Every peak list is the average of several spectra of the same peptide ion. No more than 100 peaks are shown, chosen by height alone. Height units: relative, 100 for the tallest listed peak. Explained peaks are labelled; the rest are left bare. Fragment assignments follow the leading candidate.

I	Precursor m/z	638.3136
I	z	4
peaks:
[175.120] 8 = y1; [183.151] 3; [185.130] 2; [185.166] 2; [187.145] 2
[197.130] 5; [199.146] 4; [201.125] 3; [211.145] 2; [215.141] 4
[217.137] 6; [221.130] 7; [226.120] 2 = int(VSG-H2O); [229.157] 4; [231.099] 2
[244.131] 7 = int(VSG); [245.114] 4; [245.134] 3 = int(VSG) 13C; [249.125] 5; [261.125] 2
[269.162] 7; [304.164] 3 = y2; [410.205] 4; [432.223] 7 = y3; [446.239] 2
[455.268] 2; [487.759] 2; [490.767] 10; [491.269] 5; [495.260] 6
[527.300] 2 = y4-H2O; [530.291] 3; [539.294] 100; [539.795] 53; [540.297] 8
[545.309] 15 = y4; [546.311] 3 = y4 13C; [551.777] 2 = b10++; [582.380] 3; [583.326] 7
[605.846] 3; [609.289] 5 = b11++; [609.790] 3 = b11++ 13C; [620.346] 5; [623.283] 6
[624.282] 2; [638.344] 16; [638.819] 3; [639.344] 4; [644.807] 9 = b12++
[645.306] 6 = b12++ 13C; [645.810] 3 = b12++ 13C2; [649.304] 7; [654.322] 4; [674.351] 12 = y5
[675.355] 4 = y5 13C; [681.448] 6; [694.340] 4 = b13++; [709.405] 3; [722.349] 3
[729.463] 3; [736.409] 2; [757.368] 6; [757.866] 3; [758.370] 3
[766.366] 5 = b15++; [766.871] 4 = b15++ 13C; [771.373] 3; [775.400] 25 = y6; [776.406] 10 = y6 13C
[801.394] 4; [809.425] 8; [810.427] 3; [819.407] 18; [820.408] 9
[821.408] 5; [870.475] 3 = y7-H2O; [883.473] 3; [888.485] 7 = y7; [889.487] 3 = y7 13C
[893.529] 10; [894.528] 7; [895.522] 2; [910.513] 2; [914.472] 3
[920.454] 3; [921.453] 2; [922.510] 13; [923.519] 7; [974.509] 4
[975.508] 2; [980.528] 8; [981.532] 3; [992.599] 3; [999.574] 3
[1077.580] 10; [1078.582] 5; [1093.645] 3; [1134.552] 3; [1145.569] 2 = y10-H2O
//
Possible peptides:
#1 M[Oxidation]YGHLKGEVADAVSGMLTELQER (0.99)
Modified residues: oxidation on M1
Formula: C108H176N30O37S2
Monoisotopic mass: 2549.2254 Da
Explained intensity: 24%
Bond coverage: 12 of 22
Protein: Tryptophan--tRNA ligase (trpS, P00954)
Organism: Escherichia coli

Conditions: Derived from Escherichia coli. Fragmentation was carried out by HCD.